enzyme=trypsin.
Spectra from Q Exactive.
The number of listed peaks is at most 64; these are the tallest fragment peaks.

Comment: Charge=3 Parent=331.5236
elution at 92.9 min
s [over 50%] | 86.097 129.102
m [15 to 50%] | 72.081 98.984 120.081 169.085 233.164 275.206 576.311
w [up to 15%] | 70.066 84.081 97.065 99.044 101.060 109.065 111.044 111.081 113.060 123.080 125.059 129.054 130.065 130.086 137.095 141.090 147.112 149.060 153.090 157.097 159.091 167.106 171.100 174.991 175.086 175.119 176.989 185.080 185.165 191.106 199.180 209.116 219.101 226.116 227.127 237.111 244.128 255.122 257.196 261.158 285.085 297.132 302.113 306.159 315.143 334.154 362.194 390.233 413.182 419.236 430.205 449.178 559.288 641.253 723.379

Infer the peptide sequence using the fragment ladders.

Precursor m/z = 331.5236, charge = 3+, neutral mass = 991.549 Da.

Start at 19.018 (water plus a proton) and follow the y series from the C-terminus:
y1 147.112: +128.094 = K
y2 275.206: +128.094 = K
y3 390.233: +115.027 = D
y4 576.311: +186.078 = W
y5 723.379: +147.068 = F
MH+ exceeds the last y ion by 269.18, corresponding to a gap that could be L/I + R

From these steps alone: {269.18}FWDKK.

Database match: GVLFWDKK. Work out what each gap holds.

269.18: GVL, 269.174 by calculation
Its calculated mass is 991.549 Da, and the precursor gives 991.549.

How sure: 0.99
Explained peaks:
m/z 147.112: y1
m/z 275.206: y2
m/z 390.233: y3
m/z 576.311: y4
m/z 723.379: y5
m/z 362.194: y5^2+
m/z 157.097: b2
m/z 130.086: y1-NH3
m/z 257.196: y2-H2O
m/z 559.288: y4-NH3
m/z 129.102: a2
m/z 233.164: int LF-CO
m/z 244.128: int DK
m/z 261.158: int LF
m/z 302.113: int WD
m/z 306.159: int FW-CO
m/z 334.154: int FW
m/z 430.205: int WDK
m/z 449.178: int FWD
m/z 72.081: imm V
m/z 84.081: imm K-NH3
m/z 86.097: imm L/I
m/z 120.081: imm F
m/z 159.091: imm W